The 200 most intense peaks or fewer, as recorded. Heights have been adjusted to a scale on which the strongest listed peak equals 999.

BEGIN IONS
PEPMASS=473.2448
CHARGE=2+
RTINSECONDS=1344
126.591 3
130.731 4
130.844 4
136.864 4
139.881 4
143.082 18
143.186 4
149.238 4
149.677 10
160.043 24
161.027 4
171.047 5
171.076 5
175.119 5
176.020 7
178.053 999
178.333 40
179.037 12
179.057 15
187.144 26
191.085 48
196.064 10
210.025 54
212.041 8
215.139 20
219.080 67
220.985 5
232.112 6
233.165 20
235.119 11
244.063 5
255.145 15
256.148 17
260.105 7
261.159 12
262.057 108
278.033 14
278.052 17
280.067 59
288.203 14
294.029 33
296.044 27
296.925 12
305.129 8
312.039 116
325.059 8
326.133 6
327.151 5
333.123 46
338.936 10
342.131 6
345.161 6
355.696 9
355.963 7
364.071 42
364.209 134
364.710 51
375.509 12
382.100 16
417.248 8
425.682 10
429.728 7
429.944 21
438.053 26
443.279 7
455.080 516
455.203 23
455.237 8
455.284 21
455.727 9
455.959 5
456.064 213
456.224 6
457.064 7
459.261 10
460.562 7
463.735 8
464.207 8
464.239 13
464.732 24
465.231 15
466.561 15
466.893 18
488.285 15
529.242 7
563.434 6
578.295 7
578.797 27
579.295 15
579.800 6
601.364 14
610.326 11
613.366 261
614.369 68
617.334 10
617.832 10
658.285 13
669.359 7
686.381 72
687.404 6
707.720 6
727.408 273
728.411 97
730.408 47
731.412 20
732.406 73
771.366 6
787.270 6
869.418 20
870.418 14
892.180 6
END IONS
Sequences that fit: {"SMNPVELR": "90%"}
Elemental formula: C39H68N12O13S
Mass error: +0.1 ppm
Intensity explained: 27%
Backbone bonds with an ion: 6 of 7
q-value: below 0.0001
Observed mass: 944.475 Da
Ions assigned:
175.119: y1
288.203: y2
417.248: y3
613.366: y5
727.408: y6
364.209: y6²⁺
429.728: y7²⁺
219.080: b2
333.123: b3
529.242: b5
658.285: b6
771.366: b7
355.696: y6-NH3²⁺
191.085: a2
305.129: a3
464.239: prec-H2O²⁺
464.732: prec-NH3²⁺
364.710: y6²⁺ isotope
465.231: prec-NH3²⁺ isotope
614.369: y5 isotope
728.411: y6 isotope

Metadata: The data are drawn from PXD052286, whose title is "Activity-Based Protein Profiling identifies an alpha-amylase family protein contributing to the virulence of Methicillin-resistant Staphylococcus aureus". Source organism: Staphylococcus aureus. Experimental condition: strain: USA300 JE2; material: cells; medium: tryptic soy agar with 100 mM MgCl2; time: 24 h growth; extract: streptavidin enrichment of probe-labelled proteins. For digestion, trypsin was used. MS2 spectra: CID, acquired on LTQ Orbitrap.